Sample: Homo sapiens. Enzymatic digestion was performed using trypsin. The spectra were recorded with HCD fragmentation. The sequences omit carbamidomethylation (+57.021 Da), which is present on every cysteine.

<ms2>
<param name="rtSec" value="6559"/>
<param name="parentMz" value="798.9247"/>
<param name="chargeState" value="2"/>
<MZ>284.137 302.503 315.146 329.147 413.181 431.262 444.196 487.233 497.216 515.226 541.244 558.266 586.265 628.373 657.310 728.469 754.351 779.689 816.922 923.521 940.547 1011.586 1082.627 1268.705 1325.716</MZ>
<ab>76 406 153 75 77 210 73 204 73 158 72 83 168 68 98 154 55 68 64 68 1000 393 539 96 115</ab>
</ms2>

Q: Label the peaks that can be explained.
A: 431.262 (y4); 728.469 (y7 +ALL); 940.547 (y9 +PD); 1011.586 (y10 +A); 1082.627 (y11 +A); 1268.705 (y12 +W); 1325.716 (y13 +G); 329.147 (b4); 515.226 (b5 +W); 586.265 (b6 +A); 754.351 (b8 +AP); 923.521 (y9-17); 497.216 (b5-18); 487.233 (a5); 558.266 (a6); 315.146 (internal GWA)

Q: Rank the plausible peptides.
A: AAEGWAAPDALLGQVK
P(correct): 0.99

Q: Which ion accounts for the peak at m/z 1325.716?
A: Peak at m/z 1325.716, assigned y13: the last 13 residues (GWAAPDALLGQVK), charge 1+.

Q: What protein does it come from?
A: Neurogenic locus notch homolog protein 1 (NOTCH1, P46531), residues 1634 to 1649.